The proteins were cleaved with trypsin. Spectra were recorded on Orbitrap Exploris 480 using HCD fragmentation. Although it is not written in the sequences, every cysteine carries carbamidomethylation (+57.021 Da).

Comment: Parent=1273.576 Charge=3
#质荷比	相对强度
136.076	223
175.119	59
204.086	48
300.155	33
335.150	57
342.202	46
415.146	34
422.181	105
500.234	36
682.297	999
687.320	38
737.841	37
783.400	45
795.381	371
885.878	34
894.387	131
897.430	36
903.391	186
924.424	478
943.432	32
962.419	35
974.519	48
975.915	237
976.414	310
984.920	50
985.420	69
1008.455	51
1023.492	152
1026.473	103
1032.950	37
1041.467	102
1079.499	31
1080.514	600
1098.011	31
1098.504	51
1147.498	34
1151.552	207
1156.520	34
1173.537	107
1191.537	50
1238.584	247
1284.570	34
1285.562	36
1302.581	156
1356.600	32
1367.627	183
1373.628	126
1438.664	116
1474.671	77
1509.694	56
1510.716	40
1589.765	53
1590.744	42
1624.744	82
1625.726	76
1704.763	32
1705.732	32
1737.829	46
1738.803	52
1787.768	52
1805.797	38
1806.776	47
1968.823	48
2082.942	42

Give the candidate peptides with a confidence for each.
LIGPDGTENEFEATDDTYILDAAESAGVELPYSCR (confidence 0.99)

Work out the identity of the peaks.
136.076 [immonium Y], 175.119 [y1], 300.155 [internal-LDA], 335.150 [y2], 342.202 [internal-ILD], 422.181 [y3], 682.297 [y5], 795.381 [y6], 897.430 [b9], 924.424 [y7], 1008.455 [b10-H2O], 1023.492 [y8], 1026.473 [b10], 1080.514 [y9], 1151.552 [y10], 1156.520 [b11-NH3], 1173.537 [b11], 1238.584 [y11], 1284.570 [b12-H2O], 1285.562 [b12-NH3], 1302.581 [b12], 1356.600 [b13-NH3], 1367.627 [y12], 1373.628 [b13], 1438.664 [y13], 1474.671 [b14], 1509.694 [y14], 1787.768 [b17-H2O], 1968.823 [b18]

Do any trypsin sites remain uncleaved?
No missed cleavages.